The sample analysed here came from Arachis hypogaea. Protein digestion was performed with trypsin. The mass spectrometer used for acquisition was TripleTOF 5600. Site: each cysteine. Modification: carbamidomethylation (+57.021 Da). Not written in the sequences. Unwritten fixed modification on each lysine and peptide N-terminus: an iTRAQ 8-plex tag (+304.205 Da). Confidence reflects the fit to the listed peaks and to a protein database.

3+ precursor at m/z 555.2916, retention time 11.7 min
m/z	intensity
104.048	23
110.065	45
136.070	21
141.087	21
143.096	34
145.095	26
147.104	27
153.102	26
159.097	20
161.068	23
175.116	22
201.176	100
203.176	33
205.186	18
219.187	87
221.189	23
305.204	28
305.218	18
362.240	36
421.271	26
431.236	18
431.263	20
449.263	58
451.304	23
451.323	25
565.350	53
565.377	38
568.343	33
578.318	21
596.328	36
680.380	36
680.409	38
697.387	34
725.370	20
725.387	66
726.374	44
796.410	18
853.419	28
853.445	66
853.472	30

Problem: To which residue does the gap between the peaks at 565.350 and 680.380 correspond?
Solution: A gap of 115.030 fits aspartate (D), residue mass 115.027.

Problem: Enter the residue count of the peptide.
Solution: A total of 11 residues.

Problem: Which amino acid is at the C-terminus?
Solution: Lysine [K].

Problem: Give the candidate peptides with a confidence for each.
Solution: GSFEAGMDGGK
Assignment confidence: 0.99

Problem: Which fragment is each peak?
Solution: [(451.323, "y1+"), (565.350, "y3+"), (680.380, "y4+"), (362.240, "b1+"), (449.263, "b2+"), (596.328, "b3+"), (725.370, "b4+"), (796.410, "b5+"), (853.445, "b6+"), (431.263, "b2-H2O+"), (578.318, "b3-H2O+"), (421.271, "a2+"), (568.343, "a3+")]

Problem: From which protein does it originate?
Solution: Tr-type G domain-containing protein (Ahy_B03g061659, A0A444ZRF7), residues 262 to 272.

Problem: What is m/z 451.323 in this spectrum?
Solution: m/z 451.323 corresponds to y1+, i.e. the last residue (K), charge 1+.

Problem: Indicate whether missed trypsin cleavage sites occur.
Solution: No.